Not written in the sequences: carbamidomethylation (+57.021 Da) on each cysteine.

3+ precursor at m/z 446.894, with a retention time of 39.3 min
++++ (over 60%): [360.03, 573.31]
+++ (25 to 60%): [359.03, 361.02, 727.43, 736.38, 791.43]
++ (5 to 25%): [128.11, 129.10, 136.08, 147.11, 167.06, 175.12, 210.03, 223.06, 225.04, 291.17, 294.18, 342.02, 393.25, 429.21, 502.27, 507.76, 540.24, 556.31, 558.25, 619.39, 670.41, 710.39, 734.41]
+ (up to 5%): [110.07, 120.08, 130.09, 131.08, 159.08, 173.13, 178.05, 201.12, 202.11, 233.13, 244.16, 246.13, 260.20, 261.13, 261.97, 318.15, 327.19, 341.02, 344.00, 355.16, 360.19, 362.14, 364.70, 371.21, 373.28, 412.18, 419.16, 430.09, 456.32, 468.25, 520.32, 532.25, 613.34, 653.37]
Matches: {"KENGEAGPYVFK": "fairly high"}
Modifications: none; Molecular formula: C61H91N15O19; Monoisotopic mass: 1337.6616 Da; Matched intensity: 15%; Bond coverage: 8 of 11; Organism: Chlamydomonas reinhardtii
Fragment assignments: 147.11 is y1; 294.18 is y2; 393.25 is y3; 556.31 is y4; 653.37 is y5; 327.19 is y5^2; 710.39 is y6; 429.21 is b4; 558.25 is b5; 129.10 is y1-H2O; 130.09 is y1-NH3; 355.16 is b3-NH3; 412.18 is b4-NH3; 540.24 is b5-H2O; 120.08 is F immonium; 136.08 is Y immonium

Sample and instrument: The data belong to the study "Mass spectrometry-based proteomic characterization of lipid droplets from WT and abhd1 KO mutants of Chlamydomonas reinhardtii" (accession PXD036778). The sample under study is from Chlamydomonas reinhardtii. Sample details: material: isolated lipid droplets; treatment: nitrogen starvation; genotype: wild type. Peptides were produced with trypsin as the protease. Recorded on Q Exactive HF.